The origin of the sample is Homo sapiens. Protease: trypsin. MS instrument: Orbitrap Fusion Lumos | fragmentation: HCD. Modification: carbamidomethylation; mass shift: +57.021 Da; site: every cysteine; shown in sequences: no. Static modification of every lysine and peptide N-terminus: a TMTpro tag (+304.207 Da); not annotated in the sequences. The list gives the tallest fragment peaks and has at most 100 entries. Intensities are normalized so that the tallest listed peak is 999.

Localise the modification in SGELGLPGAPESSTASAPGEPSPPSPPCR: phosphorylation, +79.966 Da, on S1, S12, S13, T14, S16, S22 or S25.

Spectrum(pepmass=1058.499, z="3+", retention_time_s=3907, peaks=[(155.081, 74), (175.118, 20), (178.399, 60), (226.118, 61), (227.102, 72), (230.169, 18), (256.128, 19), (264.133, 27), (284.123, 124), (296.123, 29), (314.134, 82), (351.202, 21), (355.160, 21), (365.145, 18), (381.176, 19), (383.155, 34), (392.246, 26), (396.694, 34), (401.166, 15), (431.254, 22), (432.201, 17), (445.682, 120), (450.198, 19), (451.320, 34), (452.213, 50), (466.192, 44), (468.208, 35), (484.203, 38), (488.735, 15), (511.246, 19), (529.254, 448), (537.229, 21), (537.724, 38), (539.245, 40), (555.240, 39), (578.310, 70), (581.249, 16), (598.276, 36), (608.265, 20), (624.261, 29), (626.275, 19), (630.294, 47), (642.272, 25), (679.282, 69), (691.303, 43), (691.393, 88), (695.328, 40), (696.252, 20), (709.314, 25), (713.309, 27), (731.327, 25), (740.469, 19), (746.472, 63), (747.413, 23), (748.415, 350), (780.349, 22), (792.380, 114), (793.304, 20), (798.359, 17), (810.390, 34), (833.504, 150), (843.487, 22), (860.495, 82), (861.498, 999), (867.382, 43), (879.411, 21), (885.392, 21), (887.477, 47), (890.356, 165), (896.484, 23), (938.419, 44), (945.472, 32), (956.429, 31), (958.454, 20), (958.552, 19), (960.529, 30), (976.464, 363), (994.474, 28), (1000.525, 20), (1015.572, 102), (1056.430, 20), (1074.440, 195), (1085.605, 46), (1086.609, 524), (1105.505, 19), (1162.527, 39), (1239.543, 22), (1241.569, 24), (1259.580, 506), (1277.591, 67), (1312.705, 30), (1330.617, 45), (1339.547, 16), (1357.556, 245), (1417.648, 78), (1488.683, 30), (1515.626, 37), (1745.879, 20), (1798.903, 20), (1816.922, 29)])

When tested against y7(2+) at 445.682, y6 at 793.304 and y7 at 890.356, the placement at S25 holds and the placement at S22 does not. Supporting ion data: y7 at 890.356, y9 at 1074.440 and y12 at 1357.556. Fit: S25, not S16. Checked against y7 at 890.356, y9 at 1074.440 and y12 at 1357.556: S25 fits, no fit for T14. The modification is on S25: SGELGLPGAPESSTASAPGEPSPPS(+79.97)PPCR.

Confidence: secure
Fragment matches: 155.08: int. PG | 175.12: y1 | 226.12: int. PGA | 227.10: int. PE | 256.13: int. SAP | 284.12: int. PGE | 296.12: int. PES-18 | 314.13: int. PES | 355.16: int. GAPE | 381.18: int. PGEP | 392.25: b1 | 396.69: y7-98(2+) | 401.17: int. PESS | 431.25: b2-18 | 432.20: y3 | 445.68: y7(2+) | 452.21: int. PGAPE | 468.21: int. PGEPS | 488.74: y9-98(2+) | 511.25: y4-18 | 529.25: y4 | 537.72: y9(2+) | 539.25: int. PGAPES | 578.31: b3 | 598.28: y5-98 | 630.29: y12-98(2+) | 679.28: y12(2+) | 691.39: b4 | 695.33: y6-98 | 696.25: y5 | 748.42: b5 | 792.38: y7-98 | 793.30: y6 | 833.50: a6 | 843.49: b6-18 | 861.50: b6 | 879.41: y8-98 | 890.36: y7 | 958.55: b7 | 976.46: y9-98 | 1015.57: b8 | 1056.43: y9-18 | 1074.44: y9 | 1086.61: b9 | 1105.51: y10-98 | 1162.53: y11-98 | 1259.58: y12-98 | 1312.71: b11 | 1330.62: y13-98 | 1339.55: y12-18 | 1357.56: y12 | 1417.65: y14-98 | 1488.68: y15-98 | 1515.63: y14 | 1745.88: b16 | 1798.90: b17-18 | 1816.92: b17